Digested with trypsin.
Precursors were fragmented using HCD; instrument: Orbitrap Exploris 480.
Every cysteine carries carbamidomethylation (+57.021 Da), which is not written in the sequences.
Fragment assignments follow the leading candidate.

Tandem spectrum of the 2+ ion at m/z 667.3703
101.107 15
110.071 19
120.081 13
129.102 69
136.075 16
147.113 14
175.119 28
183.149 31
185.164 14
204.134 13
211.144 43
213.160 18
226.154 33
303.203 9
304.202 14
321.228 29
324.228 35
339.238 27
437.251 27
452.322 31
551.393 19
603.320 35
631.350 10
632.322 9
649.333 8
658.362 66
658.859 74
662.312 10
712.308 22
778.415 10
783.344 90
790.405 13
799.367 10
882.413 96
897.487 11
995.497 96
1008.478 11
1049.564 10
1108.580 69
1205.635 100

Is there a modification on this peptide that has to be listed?
No.

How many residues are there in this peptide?
Residues: 11.

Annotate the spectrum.
y10 (1205.635) | y8 (995.497) | y7 (882.413) | y6 (783.344) | p-NH3²⁺ (658.859) | y9 (1108.580) | p-H2O²⁺ (658.362) | PL internal (211.144) | y10²⁺ (603.320) | PLL internal (324.228) | b2 (226.154) | PL-CO internal (183.149) | b4 (452.322) | b3-H2O (321.228) | y1 (175.119) | y3 (437.251) | b3 (339.238) | y5 (712.308) | b5 (551.393) | LV internal (213.160) | Imm-Y (136.075) | a1 (101.107) | LV-CO internal (185.164) | b8 (897.487) | b6-NH3²⁺ (303.203)

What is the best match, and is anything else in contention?
  KPLLVACDVYR	firm

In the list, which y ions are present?
y1, y3, y5, y6, y7, y8, y9 and y10.

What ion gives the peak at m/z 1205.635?
m/z 1205.635 represents y10, namely the last 10 residues (PLLVACDVYR), charge 1+.

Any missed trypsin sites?
Missed cleavages: none.

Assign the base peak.
m/z 1205.635 is identified as y10, representing the last 10 residues (PLLVACDVYR), charge 1+.